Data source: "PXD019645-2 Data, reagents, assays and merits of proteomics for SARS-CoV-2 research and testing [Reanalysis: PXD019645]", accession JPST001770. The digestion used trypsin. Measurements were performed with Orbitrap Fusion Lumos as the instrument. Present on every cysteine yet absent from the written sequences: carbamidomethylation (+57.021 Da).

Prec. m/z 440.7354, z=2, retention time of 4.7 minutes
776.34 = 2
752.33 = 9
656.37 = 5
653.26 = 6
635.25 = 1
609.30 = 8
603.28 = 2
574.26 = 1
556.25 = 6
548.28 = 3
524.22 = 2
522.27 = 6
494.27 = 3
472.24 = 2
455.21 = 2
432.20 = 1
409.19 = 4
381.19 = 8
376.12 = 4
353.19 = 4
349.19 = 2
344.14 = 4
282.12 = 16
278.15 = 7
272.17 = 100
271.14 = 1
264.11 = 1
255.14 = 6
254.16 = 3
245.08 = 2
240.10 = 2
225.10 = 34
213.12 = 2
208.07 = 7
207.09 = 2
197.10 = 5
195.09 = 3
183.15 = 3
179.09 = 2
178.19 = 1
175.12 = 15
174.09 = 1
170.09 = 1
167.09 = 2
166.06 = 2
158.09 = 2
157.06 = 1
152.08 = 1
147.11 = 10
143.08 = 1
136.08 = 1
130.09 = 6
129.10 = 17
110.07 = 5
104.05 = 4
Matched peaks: y1+ +R 175.12 | y2+ +P 272.17 | y6+ 656.37 | b2+ +SH 225.10 | b3+ +G 282.12 | b4+ +V 381.19 | b5+ +L 494.27 | b6+ +D 609.30 | y1-NH3+ 158.09 | y2-H2O+ 254.16 | y2-NH3+ 255.14 | b2-H2O+ 207.09 | b3-H2O+ 264.11 | a2+ 197.10 | a4+ 353.19 | int HG-CO 167.09 | int HG 195.09 | Imm-H 110.07
Peptide call: SHGVLDPR
Certainty: 0.99
Alternatives: -
PTMs: none
Molecular formula: C37H61N13O12
Calculated monoisotopic mass: 879.4563 Da
Bonds covered: 6 of 7
Observed mass: 879.456 Da
Residues whose order the peaks leave open: S1-H2